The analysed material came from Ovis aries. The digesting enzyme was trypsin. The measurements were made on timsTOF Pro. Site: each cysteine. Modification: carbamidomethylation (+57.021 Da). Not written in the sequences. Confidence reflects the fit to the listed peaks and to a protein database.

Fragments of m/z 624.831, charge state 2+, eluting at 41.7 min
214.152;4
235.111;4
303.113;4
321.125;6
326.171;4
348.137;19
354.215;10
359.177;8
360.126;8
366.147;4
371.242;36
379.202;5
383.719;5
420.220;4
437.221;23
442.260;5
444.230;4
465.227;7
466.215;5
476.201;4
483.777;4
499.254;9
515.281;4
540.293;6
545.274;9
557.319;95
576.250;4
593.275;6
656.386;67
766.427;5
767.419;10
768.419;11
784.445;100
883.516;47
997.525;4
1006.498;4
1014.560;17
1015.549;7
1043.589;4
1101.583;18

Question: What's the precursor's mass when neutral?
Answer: With 1.00728 as the proton mass, (m/z − 1.00728) × 2 = 1247.647 Da.

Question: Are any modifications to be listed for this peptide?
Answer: Modifications to report: none.

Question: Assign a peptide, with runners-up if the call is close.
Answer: FSMVQVWPVR
Assignment confidence: very strong, 99%
Runners-up: nothing close

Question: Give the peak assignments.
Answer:
y3 371.242
y4 557.319
y5 656.386
y6 784.445
y7 883.516
y7 2+ 442.260
y8 1014.560
y9 1101.583
b2 235.111
b3 366.147
b5 593.275
y3-NH3 354.215
y4-NH3 540.293
y6-NH3 767.419
y8-NH3 997.525
b3-H2O 348.137
b5-NH3 576.250
internal MVQ 359.177

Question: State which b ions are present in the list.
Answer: b2, b3 and b5.

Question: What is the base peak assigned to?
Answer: The annotation at m/z 784.445 is y6, which stands for the last 6 residues (QVWPVR), charge 1+.

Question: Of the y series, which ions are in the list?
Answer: y3, y4, y5, y6, y7, y8 and y9.

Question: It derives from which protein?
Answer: ATPase H+ transporting V1 subunit A (ATP6V1A, A0AC11DYG0), residues 239 to 248; it is shared, with other genes numbering 1.